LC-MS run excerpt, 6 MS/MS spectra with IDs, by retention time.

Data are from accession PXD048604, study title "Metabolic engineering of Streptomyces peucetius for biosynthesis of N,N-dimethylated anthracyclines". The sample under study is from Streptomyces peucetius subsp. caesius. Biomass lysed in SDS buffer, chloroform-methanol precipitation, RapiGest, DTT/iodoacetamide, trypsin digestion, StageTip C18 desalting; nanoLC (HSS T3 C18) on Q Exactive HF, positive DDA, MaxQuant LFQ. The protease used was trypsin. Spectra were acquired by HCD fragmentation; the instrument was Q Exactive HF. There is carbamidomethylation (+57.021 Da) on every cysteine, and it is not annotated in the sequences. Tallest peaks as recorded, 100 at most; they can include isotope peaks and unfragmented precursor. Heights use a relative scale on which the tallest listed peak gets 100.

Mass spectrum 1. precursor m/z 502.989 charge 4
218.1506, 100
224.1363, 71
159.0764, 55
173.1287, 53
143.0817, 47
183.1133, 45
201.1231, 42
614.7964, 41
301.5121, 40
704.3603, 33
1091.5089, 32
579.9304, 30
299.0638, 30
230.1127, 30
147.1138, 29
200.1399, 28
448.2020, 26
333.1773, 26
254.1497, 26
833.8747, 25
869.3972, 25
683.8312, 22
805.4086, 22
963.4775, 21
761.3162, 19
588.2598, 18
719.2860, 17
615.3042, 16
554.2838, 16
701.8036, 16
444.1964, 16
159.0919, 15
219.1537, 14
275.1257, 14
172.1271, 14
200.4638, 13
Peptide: LSAAADDHHGASATGAKDDAK
ID confidence: 99%
Identified fragments:
218.1506: y2
159.0764: int. SA
173.1287: a2
143.0817: int. AA
183.1133: b2-H2O
201.1231: b2
614.7964: y13^2+
704.3603: y7
579.9304: y18^3+
230.1127: int. SAA
147.1138: y1
200.1399: y2-H2O
448.2020: y4
333.1773: y3
254.1497: b3-H2O
833.8747: y17^2+
869.3972: y18^2+
805.4086: y8
963.4775: y10
219.1537: y2 isotope
275.1257: int. HH

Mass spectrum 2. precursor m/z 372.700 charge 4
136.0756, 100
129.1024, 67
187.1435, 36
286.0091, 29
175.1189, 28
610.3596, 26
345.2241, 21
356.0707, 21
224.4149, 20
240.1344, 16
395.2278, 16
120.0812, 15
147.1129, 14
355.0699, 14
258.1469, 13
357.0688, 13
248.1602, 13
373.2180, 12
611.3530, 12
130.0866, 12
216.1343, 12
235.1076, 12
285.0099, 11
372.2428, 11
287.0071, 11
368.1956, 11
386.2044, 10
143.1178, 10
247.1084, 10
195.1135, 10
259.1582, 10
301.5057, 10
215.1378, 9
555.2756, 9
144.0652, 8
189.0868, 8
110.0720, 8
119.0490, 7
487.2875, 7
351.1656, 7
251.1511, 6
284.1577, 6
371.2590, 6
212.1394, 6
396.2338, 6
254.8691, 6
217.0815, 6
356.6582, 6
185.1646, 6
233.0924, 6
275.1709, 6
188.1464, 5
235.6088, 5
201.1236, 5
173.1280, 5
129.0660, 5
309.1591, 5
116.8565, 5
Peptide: KEQYDTLSKFTK
ID confidence: 99%
Identified fragments:
136.0756: immonium Y
129.1024: y1-H2O
610.3596: y5
240.1344: b2-H2O
395.2278: y3
120.0812: immonium F
147.1129: y1
258.1469: b2
248.1602: y2
130.0866: y1-NH3
368.1956: y9^3+
386.2044: b3
396.2338: y3 isotope

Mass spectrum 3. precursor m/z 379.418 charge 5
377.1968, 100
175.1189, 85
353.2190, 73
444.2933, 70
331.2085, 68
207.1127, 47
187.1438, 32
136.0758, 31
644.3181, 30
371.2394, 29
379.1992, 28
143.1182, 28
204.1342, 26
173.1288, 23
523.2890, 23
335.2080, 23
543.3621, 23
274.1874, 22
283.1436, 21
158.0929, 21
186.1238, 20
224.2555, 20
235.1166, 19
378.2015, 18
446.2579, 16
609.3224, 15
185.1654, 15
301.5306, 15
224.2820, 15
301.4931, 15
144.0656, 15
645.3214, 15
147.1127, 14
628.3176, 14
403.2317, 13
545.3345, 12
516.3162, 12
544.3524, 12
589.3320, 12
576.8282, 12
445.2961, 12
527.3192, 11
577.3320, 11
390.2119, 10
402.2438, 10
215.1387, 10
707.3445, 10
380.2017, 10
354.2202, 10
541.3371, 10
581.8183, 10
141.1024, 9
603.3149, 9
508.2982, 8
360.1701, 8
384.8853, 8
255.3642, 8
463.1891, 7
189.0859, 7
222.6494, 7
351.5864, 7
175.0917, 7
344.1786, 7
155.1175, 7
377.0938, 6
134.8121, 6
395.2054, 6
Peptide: DTSLKVPHGETGKVIGVR
ID confidence: 90%
Identified fragments:
175.1189: y1
444.2933: y4
331.2085: y3
543.3621: y5
274.1874: y2
158.0929: y1-NH3
576.8282: y11^2+
445.2961: y4 isotope
577.3320: y11^2+ isotope
508.2982: y10^2+
384.8853: y11^3+
189.0859: a2
222.6494: y4^2+

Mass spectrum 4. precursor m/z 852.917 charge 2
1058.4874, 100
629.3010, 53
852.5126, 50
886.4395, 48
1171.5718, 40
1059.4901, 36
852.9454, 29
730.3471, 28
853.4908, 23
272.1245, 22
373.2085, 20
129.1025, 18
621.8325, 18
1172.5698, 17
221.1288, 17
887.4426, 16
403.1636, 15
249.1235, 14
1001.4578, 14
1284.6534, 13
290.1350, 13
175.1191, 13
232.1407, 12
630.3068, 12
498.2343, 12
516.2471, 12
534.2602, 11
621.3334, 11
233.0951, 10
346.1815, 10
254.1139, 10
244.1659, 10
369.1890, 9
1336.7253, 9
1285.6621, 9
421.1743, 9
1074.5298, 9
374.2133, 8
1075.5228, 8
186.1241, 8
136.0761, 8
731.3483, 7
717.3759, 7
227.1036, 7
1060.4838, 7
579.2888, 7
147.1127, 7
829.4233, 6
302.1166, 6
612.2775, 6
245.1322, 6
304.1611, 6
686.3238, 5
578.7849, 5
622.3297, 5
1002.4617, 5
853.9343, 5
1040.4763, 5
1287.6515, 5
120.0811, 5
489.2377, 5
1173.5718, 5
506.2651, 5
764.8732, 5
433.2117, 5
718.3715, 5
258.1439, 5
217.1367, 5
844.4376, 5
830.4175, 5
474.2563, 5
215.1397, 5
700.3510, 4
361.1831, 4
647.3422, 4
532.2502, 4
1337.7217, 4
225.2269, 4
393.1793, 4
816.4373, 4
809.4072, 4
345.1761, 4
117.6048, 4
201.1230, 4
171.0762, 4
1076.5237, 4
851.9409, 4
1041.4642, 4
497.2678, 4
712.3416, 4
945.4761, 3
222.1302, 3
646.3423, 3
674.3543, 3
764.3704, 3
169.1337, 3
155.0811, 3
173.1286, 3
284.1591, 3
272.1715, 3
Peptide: TSTMLIGDGVTPGNEGR
ID confidence: 99%
Identified fragments:
1058.4874: y11
629.3010: y6
886.4395: y9
1171.5718: y12
1059.4901: y11 isotope
730.3471: y7
272.1245: b3-H2O
1172.5698: y12 isotope
887.4426: y9 isotope
403.1636: b4-H2O
1001.4578: y10
1284.6534: y13
290.1350: b3
175.1191: y1
232.1407: y2
630.3068: y6 isotope
516.2471: b5-H2O
534.2602: b5
233.0951: int. TM
346.1815: int. TML
1285.6621: y13 isotope
421.1743: b4
731.3483: y7 isotope
829.4233: y8
612.2775: y6-NH3
245.1322: int. ML
1002.4617: y10 isotope
1040.4763: y11-H2O
1173.5718: y12 2nd isotope
506.2651: a5
433.2117: int. STML
258.1439: int. GVT
217.1367: int. ML-CO
361.1831: y3
647.3422: b6
532.2502: y5
393.1793: a4
201.1230: int. VT
171.0762: b2-H2O
1041.4642: y11-NH3
712.3416: y7-H2O
155.0811: int. PG
173.1286: int. VT-CO

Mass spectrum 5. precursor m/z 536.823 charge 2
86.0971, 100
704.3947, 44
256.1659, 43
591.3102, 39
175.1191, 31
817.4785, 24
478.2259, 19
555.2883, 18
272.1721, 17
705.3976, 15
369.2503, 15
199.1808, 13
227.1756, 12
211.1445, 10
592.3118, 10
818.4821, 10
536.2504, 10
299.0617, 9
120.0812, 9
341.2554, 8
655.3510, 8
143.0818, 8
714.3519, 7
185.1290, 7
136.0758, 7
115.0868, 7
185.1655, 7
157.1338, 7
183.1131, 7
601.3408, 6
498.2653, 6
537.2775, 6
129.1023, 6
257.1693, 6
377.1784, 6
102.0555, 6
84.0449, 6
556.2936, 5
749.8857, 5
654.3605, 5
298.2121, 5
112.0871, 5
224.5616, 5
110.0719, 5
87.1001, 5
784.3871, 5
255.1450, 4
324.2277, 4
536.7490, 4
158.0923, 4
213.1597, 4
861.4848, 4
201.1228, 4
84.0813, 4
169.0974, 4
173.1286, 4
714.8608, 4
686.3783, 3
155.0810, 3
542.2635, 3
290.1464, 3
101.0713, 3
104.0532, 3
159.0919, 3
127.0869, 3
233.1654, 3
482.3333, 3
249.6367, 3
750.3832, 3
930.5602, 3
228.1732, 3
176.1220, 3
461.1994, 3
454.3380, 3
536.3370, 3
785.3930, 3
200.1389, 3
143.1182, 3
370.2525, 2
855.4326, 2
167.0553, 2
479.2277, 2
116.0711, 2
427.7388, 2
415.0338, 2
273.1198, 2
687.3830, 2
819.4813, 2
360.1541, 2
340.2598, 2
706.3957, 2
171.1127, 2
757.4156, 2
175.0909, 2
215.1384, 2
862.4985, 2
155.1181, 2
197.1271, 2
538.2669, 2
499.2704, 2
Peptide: AAILLITSDR
ID confidence: 99%
Identified fragments:
86.0971: immonium L/I
704.3947: y6
256.1659: b3
591.3102: y5
175.1191: y1
817.4785: y7
478.2259: y4
705.3976: y6 isotope
369.2503: b4
199.1808: int. IL-CO
227.1756: int. IL
592.3118: y5 isotope
818.4821: y7 isotope
341.2554: a4
143.0818: b2
185.1290: int. AI
115.0868: a2
157.1338: int. AI-CO
257.1693: b3 isotope
377.1784: y3
298.2121: int. AIL
112.0871: immonium R-NH3
87.1001: immonium L/I isotope
158.0923: y1-NH3
686.3783: y6-H2O
290.1464: y2
482.3333: b5
930.5602: y8
228.1732: a3
176.1220: y1 isotope
461.1994: y4-NH3
454.3380: a5
370.2525: b4 isotope
479.2277: y4 isotope
273.1198: y2-NH3
687.3830: y6-H2O isotope
819.4813: y7 2nd isotope
360.1541: y3-NH3
340.2598: int. ILL
706.3957: y6 2nd isotope
215.1384: int. IT
197.1271: int. IT-H2O

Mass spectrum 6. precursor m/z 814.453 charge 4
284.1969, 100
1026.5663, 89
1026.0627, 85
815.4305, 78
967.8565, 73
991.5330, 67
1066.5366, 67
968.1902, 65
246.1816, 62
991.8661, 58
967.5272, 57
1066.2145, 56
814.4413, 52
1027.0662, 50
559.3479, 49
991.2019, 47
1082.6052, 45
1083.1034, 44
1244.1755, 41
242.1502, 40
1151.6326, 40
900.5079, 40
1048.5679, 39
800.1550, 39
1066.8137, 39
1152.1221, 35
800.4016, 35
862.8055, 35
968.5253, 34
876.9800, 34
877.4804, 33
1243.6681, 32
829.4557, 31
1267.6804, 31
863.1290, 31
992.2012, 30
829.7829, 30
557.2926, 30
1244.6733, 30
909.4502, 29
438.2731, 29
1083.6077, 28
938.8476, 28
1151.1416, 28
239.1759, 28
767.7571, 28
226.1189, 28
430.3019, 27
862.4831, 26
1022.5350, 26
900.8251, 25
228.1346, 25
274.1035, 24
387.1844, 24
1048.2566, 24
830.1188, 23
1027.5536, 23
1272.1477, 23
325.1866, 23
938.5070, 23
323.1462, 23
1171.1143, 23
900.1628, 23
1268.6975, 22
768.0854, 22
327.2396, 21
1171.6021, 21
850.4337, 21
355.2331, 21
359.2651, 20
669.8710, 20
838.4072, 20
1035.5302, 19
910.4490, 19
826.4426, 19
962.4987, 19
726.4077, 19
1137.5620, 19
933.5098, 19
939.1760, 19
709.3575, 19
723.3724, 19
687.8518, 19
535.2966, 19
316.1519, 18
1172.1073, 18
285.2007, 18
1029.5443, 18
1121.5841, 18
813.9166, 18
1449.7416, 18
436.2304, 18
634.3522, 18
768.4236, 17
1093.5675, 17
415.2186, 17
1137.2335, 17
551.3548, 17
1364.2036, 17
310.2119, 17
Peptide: LGLASDLVGQHLGQLTAELAPSRGPVDEALVK
ID confidence: 99%
Identified fragments:
284.1969: b3
1026.5663: y20^2+ isotope
1026.0627: y20^2+
967.8565: y28^3+ isotope
991.5330: y29^3+ isotope
968.1902: y28^3+ 2nd isotope
246.1816: y2
991.8661: y29^3+ 2nd isotope
967.5272: y28^3+
1027.0662: y20^2+ 2nd isotope
559.3479: y5
991.2019: y29^3+
1082.6052: y21^2+
1083.1034: y21^2+ isotope
1244.1755: y24^2+ isotope
242.1502: int. QL
968.5253: y28^3+ 3rd isotope
876.9800: y17^2+
877.4804: y17^2+ isotope
1243.6681: y24^2+
829.4557: y24^3+
1267.6804: y12
992.2012: y29^3+ 3rd isotope
829.7829: y24^3+ isotope
557.2926: b6
1244.6733: y24^2+ 2nd isotope
1083.6077: y21^2+ 2nd isotope
938.8476: y27^3+ isotope
1151.1416: y22^2+
767.7571: y22^3+
430.3019: y4
862.4831: y25^3+
274.1035: int. ASD
387.1844: int. LASD
830.1188: y24^3+ 2nd isotope
938.5070: y27^3+
323.1462: int. GQH
900.1628: y26^3+
768.0854: y22^3+ isotope
327.2396: a4
355.2331: b4
359.2651: y3
669.8710: y13^2+
826.4426: y16^2+
726.4077: y14^2+
933.5098: y18^2+
939.1760: y27^3+ 2nd isotope
316.1519: int. SDL
285.2007: b3 isotope
436.2304: int. GQHL
634.3522: y12^2+
768.4236: y22^3+ 2nd isotope
415.2186: int. SDLV